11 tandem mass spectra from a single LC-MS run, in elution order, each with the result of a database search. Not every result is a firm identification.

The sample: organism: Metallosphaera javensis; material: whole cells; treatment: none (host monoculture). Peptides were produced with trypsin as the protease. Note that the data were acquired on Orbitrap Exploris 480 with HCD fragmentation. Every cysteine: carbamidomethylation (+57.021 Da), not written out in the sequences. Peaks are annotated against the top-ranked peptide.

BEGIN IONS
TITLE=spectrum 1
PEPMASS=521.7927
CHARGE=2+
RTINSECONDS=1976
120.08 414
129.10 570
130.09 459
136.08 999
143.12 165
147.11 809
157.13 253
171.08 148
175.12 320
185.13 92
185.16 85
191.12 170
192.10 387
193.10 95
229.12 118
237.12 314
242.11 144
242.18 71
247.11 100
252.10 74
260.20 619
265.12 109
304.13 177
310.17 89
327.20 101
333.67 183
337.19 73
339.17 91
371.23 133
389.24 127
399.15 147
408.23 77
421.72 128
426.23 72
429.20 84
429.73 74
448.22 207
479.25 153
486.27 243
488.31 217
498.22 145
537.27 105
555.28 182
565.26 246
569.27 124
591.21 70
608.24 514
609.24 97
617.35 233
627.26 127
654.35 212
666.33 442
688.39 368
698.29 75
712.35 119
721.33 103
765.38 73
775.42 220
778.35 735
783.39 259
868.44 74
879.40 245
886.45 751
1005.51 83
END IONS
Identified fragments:
y1 +K 147.11
y2 +I 260.20
y3 +E 389.24
y4 +V 488.31
y5 +E 617.35
y6 +A 688.39
y7 +S 775.42
y8++ +T(-h2o) 429.73
y9++ +L 486.27
b2 +AL 185.13
b5 +T(-h2o)SA 426.23
b6 +E 555.28
b7 +V 654.35
b8 +E 783.39
y1-H2O 129.10
y1-NH3 130.09
y2-H2O 242.18
y3-H2O 371.23
b4-H2O 337.19
b5-H2O 408.23
b6-H2O 537.27
b8-H2O 765.38
a2 157.13
int. T(-h2o)SA 242.11
int. AEVE 429.20
Candidates, best first:
1. ALT(-h2o)SAEVEIK - fairly high
Mass error: +0.2 ppm
Explained intensity: 40%
Precursor neutral mass: 1041.571 Da

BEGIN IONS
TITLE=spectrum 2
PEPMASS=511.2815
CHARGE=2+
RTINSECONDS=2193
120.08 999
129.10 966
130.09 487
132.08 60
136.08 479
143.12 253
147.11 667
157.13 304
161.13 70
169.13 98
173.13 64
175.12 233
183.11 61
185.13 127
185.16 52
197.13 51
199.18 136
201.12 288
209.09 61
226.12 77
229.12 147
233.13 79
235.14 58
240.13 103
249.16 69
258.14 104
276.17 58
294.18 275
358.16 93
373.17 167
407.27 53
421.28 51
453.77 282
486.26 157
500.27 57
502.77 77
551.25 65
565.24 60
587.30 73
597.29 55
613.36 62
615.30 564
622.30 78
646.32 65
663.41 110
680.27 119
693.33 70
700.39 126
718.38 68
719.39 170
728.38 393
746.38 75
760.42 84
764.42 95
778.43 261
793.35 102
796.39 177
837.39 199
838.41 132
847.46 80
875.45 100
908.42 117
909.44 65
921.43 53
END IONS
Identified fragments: no ion series assigned
Candidates, best first: no peptide assigned
Precursor neutral mass: 1020.548 Da

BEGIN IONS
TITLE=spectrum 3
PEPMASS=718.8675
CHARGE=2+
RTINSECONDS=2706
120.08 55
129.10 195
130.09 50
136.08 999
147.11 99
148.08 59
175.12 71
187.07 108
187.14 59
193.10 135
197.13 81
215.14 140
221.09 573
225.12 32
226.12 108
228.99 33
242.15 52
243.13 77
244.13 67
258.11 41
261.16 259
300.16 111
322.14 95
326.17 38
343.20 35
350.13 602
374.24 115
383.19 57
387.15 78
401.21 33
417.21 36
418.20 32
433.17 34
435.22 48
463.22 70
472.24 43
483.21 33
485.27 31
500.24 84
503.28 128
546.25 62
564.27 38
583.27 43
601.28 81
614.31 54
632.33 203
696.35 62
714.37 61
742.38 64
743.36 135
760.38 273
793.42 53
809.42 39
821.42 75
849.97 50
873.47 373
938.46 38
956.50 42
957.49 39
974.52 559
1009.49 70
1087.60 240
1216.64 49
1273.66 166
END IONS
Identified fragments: no ion series assigned
Candidates, best first: no reliable match
Precursor neutral mass: 1435.720 Da

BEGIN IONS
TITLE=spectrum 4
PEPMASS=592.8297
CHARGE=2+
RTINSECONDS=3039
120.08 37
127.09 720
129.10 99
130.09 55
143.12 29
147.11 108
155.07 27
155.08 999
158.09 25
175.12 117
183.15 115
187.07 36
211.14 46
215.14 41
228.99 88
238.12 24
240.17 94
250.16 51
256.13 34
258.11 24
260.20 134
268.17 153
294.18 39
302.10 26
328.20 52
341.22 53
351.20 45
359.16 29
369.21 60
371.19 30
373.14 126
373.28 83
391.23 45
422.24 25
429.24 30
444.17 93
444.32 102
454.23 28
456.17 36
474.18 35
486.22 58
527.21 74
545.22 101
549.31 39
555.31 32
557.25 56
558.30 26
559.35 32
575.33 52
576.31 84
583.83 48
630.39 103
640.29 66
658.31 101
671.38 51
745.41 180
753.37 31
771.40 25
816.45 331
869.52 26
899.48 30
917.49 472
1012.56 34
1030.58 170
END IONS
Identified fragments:
y1 +K 147.11
y2 +L 260.20
y3 +I 373.28
y4 +A 444.32
y5 +D 559.35
y7 +DA 745.41
y8 +A 816.45
y9 +T 917.49
y10 +L 1030.58
b2 +GP 155.08
b3 +L 268.17
b4 +T 369.21
y1-H2O 129.10
y1-NH3 130.09
y9-H2O 899.48
y10-H2O 1012.56
y11-H2O++ 555.31
b3-H2O 250.16
b4-H2O 351.20
b5-H2O 422.24
a2 127.09
a3 240.17
a4 341.22
precursor-H2O++ 583.83
int. PL-CO 183.15
int. AD 187.07
int. PL 211.14
int. LT 215.14
int. ADA 258.11
int. DAD 302.10
int. TADA 359.16
int. ADAI 371.19
int. ADAD 373.14
Candidates, best first:
1. GPLTADADAILK - high
Mass error: -0.0 ppm
Explained intensity: 74%
Precursor neutral mass: 1183.645 Da
Peptide ends: one end was not made by the enzyme

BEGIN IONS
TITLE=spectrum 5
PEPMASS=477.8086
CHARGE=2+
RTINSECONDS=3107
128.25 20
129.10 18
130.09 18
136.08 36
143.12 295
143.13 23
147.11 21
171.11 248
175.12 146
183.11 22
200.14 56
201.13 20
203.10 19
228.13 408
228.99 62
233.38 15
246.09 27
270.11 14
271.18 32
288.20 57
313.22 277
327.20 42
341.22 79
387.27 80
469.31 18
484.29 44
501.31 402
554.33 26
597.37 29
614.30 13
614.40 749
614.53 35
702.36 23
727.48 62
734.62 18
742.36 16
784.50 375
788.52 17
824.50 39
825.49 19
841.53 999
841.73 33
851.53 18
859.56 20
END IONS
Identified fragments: no ion series assigned
Candidates, best first: no peptide assigned
Precursor neutral mass: 953.603 Da

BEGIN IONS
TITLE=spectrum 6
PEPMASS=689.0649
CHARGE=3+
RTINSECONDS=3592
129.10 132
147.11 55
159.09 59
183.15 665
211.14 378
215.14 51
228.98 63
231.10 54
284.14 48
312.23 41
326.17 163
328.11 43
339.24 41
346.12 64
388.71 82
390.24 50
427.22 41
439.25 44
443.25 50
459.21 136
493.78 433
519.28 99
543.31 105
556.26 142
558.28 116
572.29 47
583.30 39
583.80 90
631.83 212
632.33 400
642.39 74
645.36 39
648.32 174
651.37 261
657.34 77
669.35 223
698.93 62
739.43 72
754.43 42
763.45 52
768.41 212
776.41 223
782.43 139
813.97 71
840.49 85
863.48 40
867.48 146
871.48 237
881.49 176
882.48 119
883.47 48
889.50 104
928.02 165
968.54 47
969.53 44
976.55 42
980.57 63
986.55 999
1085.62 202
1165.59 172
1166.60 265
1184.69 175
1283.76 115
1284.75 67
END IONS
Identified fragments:
y3 +K(me)TQ 390.24
y4 +E 519.28
y5 +E 648.32
y6 +K 776.41
y6++ 388.71
y7 +L 889.50
y8 +P 986.55
y8++ 493.78
y9 +V 1085.62
y9++ 543.31
y10 +V 1184.69
y11 +V 1283.76
y11++ 642.39
y12++ +I 698.93
y13++ +E 763.45
y14++ +T 813.97
y15++ +D 871.48
y16++ +L 928.02
y17++ +P 976.55
y17+++ 651.37
b2 +LP 211.14
b4 +LD 439.25
b6 +TE 669.35
b7 +I 782.43
b8 +V 881.49
b9 +V 980.57
y2-NH3 231.10
y8-H2O 968.54
y8-NH3 969.53
y13-H2O++ 754.43
b8-H2O 863.48
a2 183.15
int. IVV 312.23
int. PLD 326.17
int. DTE-H2O 328.11
int. PLK 339.24
int. DTE 346.12
int. PLDT 427.22
int. TEIV 443.25
int. LDTE 459.21
int. PLDTE 556.26
int. PLKEEK(me) 739.43
Candidates, best first:
1. LPLDTEIVVVPLKEEK(me)TQ - fairly high
Mass error: +0.5 ppm
Explained intensity: 72%
Precursor neutral mass: 2064.173 Da

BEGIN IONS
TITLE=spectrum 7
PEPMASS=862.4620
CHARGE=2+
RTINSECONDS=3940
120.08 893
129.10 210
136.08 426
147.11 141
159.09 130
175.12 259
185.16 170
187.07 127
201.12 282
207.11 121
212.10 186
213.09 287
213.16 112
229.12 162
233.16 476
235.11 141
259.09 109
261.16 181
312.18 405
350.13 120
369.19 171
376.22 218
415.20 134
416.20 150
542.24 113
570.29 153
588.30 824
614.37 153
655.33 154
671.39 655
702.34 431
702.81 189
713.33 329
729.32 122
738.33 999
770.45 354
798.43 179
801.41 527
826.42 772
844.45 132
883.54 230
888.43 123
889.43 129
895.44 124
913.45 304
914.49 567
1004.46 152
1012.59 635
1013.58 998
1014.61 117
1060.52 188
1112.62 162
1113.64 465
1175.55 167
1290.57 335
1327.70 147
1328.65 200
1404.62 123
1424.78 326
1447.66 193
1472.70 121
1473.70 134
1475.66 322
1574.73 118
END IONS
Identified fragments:
y1 +R 175.12
y6 614.37
y7 +G 671.39
y8 +V 770.45
y9 +L 883.54
y10 +E 1012.59
y11 +T 1113.64
y13 +N(deam)V 1327.70
y14 +P 1424.78
b2 +EV 229.12
a2 201.12
int. PN(deam)VTE 542.24
int. PN(deam)VTEL 655.33
Candidates, best first:
1. EVAPN(deam)VTELVGPTLGAR - fairly high
Mass error: -3.3 ppm
Explained intensity: 22%
Precursor neutral mass: 1722.909 Da

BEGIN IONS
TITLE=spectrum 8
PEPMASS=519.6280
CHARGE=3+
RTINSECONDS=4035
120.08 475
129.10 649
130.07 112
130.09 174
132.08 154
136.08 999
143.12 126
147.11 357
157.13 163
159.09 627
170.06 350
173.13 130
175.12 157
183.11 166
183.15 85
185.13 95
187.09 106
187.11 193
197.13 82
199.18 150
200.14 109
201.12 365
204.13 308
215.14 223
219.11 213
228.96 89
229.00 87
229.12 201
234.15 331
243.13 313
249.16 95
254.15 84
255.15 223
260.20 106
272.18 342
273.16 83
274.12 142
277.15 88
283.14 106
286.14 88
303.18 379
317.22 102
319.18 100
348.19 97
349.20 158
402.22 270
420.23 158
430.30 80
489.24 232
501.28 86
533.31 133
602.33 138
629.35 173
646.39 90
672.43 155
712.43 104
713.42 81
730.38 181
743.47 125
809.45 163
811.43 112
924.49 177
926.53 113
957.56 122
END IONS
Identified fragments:
y1 +K 147.11
y2 +G 204.13
y3 +L 317.22
y4 +L 430.30
y6 +LE 672.43
y7 +A 743.47
y9 +DV 957.56
y12++ +N(deam)GK 629.35
y1-H2O 129.10
y1-NH3 130.09
y2-NH3 187.11
a2 272.18
int. IN(deam)G 286.14
imm. W 159.09
Candidates, best first:
1. WIN(deam)GKDVALELLGK - fairly high
Mass error: +0.8 ppm
Explained intensity: 28%
Precursor neutral mass: 1555.862 Da

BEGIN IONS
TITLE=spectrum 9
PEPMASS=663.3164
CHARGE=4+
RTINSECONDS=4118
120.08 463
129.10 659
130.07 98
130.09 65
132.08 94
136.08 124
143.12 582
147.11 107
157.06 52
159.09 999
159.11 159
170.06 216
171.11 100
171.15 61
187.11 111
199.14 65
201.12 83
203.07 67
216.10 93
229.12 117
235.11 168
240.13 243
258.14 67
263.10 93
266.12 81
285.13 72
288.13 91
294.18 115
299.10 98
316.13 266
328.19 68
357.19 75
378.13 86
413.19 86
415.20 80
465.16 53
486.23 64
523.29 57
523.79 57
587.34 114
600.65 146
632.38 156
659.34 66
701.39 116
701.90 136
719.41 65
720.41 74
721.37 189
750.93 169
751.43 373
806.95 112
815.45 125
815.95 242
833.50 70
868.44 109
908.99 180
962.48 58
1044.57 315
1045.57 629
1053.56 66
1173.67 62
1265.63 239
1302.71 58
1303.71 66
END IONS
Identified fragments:
y1 +K 147.11
y6 721.37
y7 +F 868.44
y9 +GK 1053.56
y11 +PN(deam) 1265.63
y16++ 962.48
b2 +VS 187.11
y1-H2O 129.10
y1-NH3 130.09
y2-NH3 201.12
a2 159.11
imm. F 120.08
imm. Y 136.08
Candidates, best first:
1. VSDFDYFVFHQPN(deam)GKFPFQMAK - fairly high
Mass error: +0.1 ppm
Explained intensity: 24%
Precursor neutral mass: 2649.236 Da

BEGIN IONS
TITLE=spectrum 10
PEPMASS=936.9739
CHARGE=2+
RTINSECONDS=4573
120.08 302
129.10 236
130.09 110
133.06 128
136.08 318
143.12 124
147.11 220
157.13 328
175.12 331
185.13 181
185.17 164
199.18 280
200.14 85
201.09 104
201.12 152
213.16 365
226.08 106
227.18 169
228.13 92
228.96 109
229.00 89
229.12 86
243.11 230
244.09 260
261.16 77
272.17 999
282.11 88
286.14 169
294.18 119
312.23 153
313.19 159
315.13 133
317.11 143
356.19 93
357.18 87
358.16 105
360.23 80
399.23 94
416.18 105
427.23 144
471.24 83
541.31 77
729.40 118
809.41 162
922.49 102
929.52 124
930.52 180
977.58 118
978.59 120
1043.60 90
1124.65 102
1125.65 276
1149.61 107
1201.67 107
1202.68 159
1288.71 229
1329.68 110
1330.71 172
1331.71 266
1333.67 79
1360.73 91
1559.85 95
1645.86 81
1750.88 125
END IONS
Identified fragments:
y1 +K 147.11
y7 809.41
y8 +L 922.49
y10 +NL 1149.61
b2 +AE 201.09
b3 +N 315.13
y1-H2O 129.10
y1-NH3 130.09
imm. F 120.08
imm. Y 136.08
Candidates, best first:
1. AENFYVNLLGFVETQ(deam)K - medium
Precursor neutral mass: 1871.933 Da

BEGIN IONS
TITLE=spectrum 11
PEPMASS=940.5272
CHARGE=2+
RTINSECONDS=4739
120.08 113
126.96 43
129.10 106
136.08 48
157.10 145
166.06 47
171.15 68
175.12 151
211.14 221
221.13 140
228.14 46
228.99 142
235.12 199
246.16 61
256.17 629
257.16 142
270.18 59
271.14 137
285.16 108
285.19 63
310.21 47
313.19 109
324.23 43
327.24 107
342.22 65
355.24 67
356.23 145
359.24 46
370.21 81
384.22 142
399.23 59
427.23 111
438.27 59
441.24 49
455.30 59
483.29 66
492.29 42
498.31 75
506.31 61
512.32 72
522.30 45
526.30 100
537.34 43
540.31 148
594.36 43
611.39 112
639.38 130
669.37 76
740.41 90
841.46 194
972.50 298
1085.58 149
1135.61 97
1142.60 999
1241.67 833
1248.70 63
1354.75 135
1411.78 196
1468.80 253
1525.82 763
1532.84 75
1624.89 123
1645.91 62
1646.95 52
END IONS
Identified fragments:
y1 +R 175.12
y2 +A 246.16
y4 +VF 492.29
y11 1135.61
y12 +I 1248.70
y15 +GNL 1532.84
y16 +L 1645.91
b2 +PH 235.12
imm. F 120.08
Candidates, best first:
1. PHLGNLIGSILSADVFAR - medium
Precursor neutral mass: 1879.040 Da